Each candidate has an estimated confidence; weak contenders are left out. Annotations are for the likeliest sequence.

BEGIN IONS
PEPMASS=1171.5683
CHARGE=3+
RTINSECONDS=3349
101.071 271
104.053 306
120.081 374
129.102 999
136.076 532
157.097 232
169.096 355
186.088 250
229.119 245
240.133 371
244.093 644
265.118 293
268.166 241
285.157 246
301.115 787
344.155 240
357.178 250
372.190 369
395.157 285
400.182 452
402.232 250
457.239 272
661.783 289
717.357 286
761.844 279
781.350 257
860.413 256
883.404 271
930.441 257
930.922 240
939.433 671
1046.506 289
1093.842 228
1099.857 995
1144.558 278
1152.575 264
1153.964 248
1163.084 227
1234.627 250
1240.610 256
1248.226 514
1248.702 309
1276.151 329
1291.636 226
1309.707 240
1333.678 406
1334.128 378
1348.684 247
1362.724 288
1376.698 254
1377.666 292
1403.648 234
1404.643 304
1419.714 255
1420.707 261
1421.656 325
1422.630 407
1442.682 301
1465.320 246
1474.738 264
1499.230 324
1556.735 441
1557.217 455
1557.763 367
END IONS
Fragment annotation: 402.232 [y4]; 1234.627 [y24(2+)]; 661.783 [b11(2+)]; 761.844 [b13(2+)]; 939.433 [b17(2+)]; 1276.151 [y25-H2O(2+)]; 781.350 [b14-H2O(2+)]; 930.441 [b17-H2O(2+)]; 930.922 [b17-NH3(2+)]; 265.118 [a2]; 101.071 [imm. Q]; 104.053 [imm. M]; 120.081 [imm. F]; 136.076 [imm. Y]
Interpretation: EYSSDKSFTNYVTGANIAGFVKVADSMIDQGVV
Reliability: 0.60
Not ruled out: other [0.40]
Precursor neutral mass: 3511.683 Da

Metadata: Sample: Akkermansia muciniphila ATCC BAA-835. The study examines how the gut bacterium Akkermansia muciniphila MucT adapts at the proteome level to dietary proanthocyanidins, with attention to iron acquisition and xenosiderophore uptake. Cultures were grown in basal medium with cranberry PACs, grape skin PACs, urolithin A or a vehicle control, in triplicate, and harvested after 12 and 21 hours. Sample conditions: strain: MucT (ATCC BAA-835); material: cells; medium: basal medium; treatment: vehicle control; time: 12 h. Digestion of the proteins employed trypsin. Instrument used: Orbitrap Exploris 480. Fragmentation used: HCD.